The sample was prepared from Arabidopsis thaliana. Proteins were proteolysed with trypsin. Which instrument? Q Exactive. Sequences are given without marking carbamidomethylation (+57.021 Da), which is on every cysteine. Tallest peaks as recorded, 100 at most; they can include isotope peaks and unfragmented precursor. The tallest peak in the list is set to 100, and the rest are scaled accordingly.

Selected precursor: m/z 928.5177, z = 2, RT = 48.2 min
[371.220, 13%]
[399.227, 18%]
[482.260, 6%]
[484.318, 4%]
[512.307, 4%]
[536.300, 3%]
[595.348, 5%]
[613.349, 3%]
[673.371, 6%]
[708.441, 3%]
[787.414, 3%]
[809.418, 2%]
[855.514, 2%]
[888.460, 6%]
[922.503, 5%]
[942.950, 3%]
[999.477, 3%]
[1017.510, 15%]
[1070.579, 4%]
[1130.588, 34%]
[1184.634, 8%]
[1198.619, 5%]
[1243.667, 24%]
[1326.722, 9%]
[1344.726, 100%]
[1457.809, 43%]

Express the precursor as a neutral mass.
1855.021 Da, from (m/z − 1.00728) × 2.

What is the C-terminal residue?
It is lysine (K).

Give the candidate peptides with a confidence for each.
N[+0.9840]GLLITLLETNHLFEK
Reliability: 0.95

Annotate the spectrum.
1344.726	y11
1457.809	y12
1130.588	y9
1243.667	y10
399.227	b4
1017.510	y8
1326.722	y11-H2O
673.371	y5
888.460	y7
595.348	b6-H2O
484.318	a5
512.307	b5
787.414	y6
708.441	b7-H2O
613.349	b6
999.477	y8-H2O
536.300	y4

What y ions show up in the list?
y4, y5, y6, y7, y8, y9, y10, y11 and y12.

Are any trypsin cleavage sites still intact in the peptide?
None.